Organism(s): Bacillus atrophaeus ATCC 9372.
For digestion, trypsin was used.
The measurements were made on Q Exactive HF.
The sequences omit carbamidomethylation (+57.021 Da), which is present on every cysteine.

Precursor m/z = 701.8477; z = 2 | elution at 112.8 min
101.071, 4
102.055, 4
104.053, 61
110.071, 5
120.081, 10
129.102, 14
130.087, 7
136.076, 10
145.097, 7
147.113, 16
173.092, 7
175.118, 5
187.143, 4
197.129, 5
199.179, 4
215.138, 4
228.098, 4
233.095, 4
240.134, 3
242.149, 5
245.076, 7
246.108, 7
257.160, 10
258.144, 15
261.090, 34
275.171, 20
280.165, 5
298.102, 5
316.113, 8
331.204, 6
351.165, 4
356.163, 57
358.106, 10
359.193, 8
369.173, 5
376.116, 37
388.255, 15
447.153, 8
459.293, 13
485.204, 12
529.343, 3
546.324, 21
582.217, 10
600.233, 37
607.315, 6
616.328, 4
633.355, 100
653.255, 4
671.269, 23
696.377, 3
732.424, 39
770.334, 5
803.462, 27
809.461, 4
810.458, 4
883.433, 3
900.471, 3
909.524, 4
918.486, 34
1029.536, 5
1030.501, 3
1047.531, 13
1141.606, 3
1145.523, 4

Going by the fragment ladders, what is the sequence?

The precursor is at m/z 701.8477, its charge is 2+, and its neutral mass is 1401.681 Da.

y series | from C-terminus | start H2O + H+ (19.018):
y1 147.113: +128.095 = K
y2 275.171: +128.058 = Q
y3 388.255: +113.084 = L/I
y4 459.293: +71.038 = A
y5 546.324: +87.031 = S
y6 633.355: +87.031 = S
y7 732.424: +99.069 = V
y8 803.462: +71.038 = A
y9 918.486: +115.024 = D
y10 1047.531: +129.045 = E
Difference between MH+ and the last y ion: 355.16 = a gap (residues unknown)

b ladder, starting at 1.007 for a proton, read from the N-terminus:
b 356.163: +355.156 = a gap (residues unknown)
b 485.204: +129.041 = E
b 600.233: +115.029 = D
b 671.269: +71.036 = A
b 770.334: +99.065 = V

These singly charged ions give only part of the sequence: <355.156>EDAVSSALQK. L is written for L/I.

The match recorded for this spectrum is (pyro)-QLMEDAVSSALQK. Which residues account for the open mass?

355.156: (pyro)-QLM, 355.157 by calculation
The peptide's calculated mass is 1401.681 Da.

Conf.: confident, 99%
Assigned peaks: Imm-Q (101.071), Imm-E (102.055), Imm-M (104.053), y(1)-H2O (129.102), y(1)-NH3 (130.087), y(1) (147.113), a(2) (197.129), internal SSA-H2O (228.098), internal ME-CO (233.095), internal LQ (242.149), internal ED (245.076), internal SSA (246.108), y(2)-H2O (257.160), y(2)-NH3 (258.144), internal ME (261.090), y(2) (275.171), internal EDA-H2O (298.102), internal EDA (316.113), b(3) (356.163), internal MED-H2O (358.106), internal SSAL (359.193), internal MED (376.116), y(3) (388.255), internal MEDA (447.153), y(4) (459.293), b(4) (485.204), y(5) (546.324), b(5)-H2O (582.217), b(5) (600.233), y(6)-NH3 (616.328), y(6) (633.355), b(6)-H2O (653.255), b(6) (671.269), y(7) (732.424), b(7) (770.334), y(8) (803.462), y(9)-H2O (900.471), y(9) (918.486), y(10)-NH3 (1030.501), y(10) (1047.531)